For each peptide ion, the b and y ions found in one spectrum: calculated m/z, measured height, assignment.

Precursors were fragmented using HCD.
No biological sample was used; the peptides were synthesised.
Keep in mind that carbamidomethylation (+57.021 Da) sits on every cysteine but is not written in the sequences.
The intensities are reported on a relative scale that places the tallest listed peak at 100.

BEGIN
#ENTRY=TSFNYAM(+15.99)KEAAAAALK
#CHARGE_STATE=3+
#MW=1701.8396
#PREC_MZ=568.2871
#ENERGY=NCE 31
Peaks
147.113 / 18 "y1"
189.087 / 65 "b2"
336.155 / 2 "b3"
436.764 / 2 "y9(2+)"
450.198 / 6 "b4"
510.281 / 22 "y10(2+)"
545.800 / 43 "y11(2+)"
613.262 / 11 "b5"
627.332 / 64 "y12(2+)"
684.353 / 67 "y13(2+)"
757.887 / 100 "y14(2+)"
801.403 / 31 "y15(2+)"
831.334 / 6 "b7"
872.520 / 42 "y9"
1019.555 / 25 "y10"
1090.593 / 23 "y11"
1253.656 / 6 "y12"
END

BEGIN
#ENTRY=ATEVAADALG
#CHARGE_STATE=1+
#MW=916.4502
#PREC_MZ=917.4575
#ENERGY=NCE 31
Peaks
173.092 / 20 "b2"
189.123 / 9 "y2"
302.135 / 96 "b3"
401.203 / 100 "b4"
472.240 / 75 "b5"
543.277 / 36 "b6"
658.304 / 85 "b7"
729.341 / 71 "b8"
842.425 / 17 "b9"
END

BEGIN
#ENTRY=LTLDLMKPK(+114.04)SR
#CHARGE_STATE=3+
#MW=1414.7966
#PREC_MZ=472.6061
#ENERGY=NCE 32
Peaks
175.119 / 14 "y1"
215.139 / 32 "b2"
262.151 / 5 "y2"
365.222 / 10 "y5(2+)"
430.742 / 19 "y6(2+)"
443.250 / 4 "b4"
487.284 / 100 "y7(2+)"
504.289 / 10 "y3"
544.798 / 44 "y8(2+)"
601.342 / 38 "y4"
651.864 / 21 "y10(2+)"
729.437 / 31 "y5"
860.477 / 28 "y6"
973.561 / 9 "y7"
1088.588 / 14 "y8"
END

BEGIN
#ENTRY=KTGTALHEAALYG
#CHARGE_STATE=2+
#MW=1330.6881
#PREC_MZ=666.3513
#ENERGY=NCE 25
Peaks
239.103 / 29 "y2"
352.187 / 6 "y3"
419.725 / 4 "b8(2+)"
455.243 / 16 "b9(2+)"
490.762 / 83 "b10(2+)"
547.304 / 100 "b11(2+)"
572.340 / 3 "b6"
628.835 / 57 "b12(2+)"
709.399 / 4 "b7"
760.362 / 3 "y7"
838.442 / 4 "b8"
909.479 / 4 "b9"
980.516 / 14 "b10"
1093.600 / 20 "b11"
1102.553 / 3 "y11"
1203.600 / 3 "y12"
END

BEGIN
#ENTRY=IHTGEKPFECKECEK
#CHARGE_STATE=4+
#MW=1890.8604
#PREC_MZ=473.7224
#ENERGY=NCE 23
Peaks
251.150 / 30 "b2"
409.511 / 25 "y9(3+)"
427.181 / 15 "y6(2+)"
514.231 / 10 "y12(3+)"
520.264 / 10 "b9(2+)"
538.262 / 5 "b5"
547.913 / 100 "y13(3+)"
565.229 / 5 "y4"
593.599 / 35 "y14(3+)"
613.763 / 25 "y9(2+)"
END

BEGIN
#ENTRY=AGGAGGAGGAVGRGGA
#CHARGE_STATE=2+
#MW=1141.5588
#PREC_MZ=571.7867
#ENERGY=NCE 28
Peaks
129.066 / 4 "b2"
186.087 / 26 "b3"
204.098 / 2 "y3"
257.124 / 26 "b4"
314.146 / 18 "b5"
360.199 / 3 "y4"
371.167 / 20 "b6"
386.707 / 1 "y10(2+)"
415.217 / 4 "y11(2+)"
417.220 / 46 "y5"
442.204 / 25 "b7"
443.728 / 9 "y12(2+)"
470.241 / 8 "b13(2+)"
479.247 / 10 "y13(2+)"
498.752 / 6 "b14(2+)"
499.226 / 6 "b8"
507.757 / 16 "y14(2+)"
516.289 / 25 "y6"
527.263 / 7 "b15(2+)"
536.268 / 13 "y15(2+)"
556.247 / 3 "b9"
587.326 / 14 "y7"
627.284 / 8 "b10"
644.347 / 31 "y8"
701.369 / 100 "y9"
726.353 / 10 "b11"
772.406 / 30 "y10"
783.374 / 1 "b12"
829.427 / 38 "y11"
886.449 / 62 "y12"
939.476 / 1 "b13"
957.486 / 3 "y13"
1014.508 / 2 "y14"
END

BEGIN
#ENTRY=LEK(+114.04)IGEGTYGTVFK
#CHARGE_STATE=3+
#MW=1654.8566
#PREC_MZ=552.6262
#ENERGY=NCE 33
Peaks
147.113 / 19 "y1"
197.128 / 5 "y3(2+)"
243.134 / 32 "b2"
294.181 / 52 "y2"
357.695 / 12 "y6(2+)"
393.250 / 16 "y3"
408.219 / 3 "y7(2+)"
485.272 / 34 "b3"
494.297 / 15 "y4"
551.319 / 100 "y5"
598.356 / 12 "b4"
655.377 / 8 "b5"
707.372 / 6 "y12(2+)"
714.382 / 87 "y6"
771.894 / 2 "y13(2+)"
784.420 / 8 "b6"
815.430 / 14 "y7"
841.441 / 8 "b7"
872.451 / 36 "y8"
942.489 / 8 "b8"
1001.494 / 4 "y9"
1058.515 / 26 "y10"
1171.599 / 8 "y11"
END

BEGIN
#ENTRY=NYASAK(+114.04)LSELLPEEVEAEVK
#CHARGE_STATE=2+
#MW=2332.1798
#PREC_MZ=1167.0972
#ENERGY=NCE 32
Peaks
147.113 / 3 "y1"
246.181 / 7 "y2"
278.114 / 23 "b2"
349.151 / 18 "b3"
375.224 / 5 "y3"
436.183 / 7 "b4"
446.261 / 13 "y4"
575.304 / 9 "y5"
674.372 / 5 "y6"
749.358 / 11 "b6"
803.415 / 5 "y7"
862.442 / 12 "b7"
932.457 / 5 "y8"
1029.510 / 100 "y9"
1142.594 / 33 "y10"
1191.600 / 9 "b10"
1255.678 / 14 "y11"
1304.684 / 11 "b11"
1384.721 / 12 "y12"
1471.753 / 53 "y13"
1584.837 / 25 "y14"
END

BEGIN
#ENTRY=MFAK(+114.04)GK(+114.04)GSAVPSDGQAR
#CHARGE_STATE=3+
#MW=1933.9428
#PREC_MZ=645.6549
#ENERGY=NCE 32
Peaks
175.119 / 2 "y1"
279.116 / 9 "b2"
350.153 / 3 "b3"
365.678 / 27 "y7(2+)"
415.212 / 1 "y8(2+)"
431.236 / 14 "y4"
546.263 / 8 "y5"
553.774 / 1 "b9(2+)"
592.291 / 3 "b4"
603.308 / 1 "b10(2+)"
633.295 / 17 "y6"
649.313 / 1 "b5"
730.348 / 100 "y7"
793.406 / 2 "y14(2+)"
828.924 / 2 "y15(2+)"
829.416 / 8 "y8"
891.451 / 2 "b6"
900.453 / 3 "y9"
902.458 / 1 "y16(2+)"
987.485 / 1 "y10"
1044.507 / 4 "y11"
1106.541 / 3 "b9"
1205.609 / 3 "b10"
1343.666 / 1 "y13"
END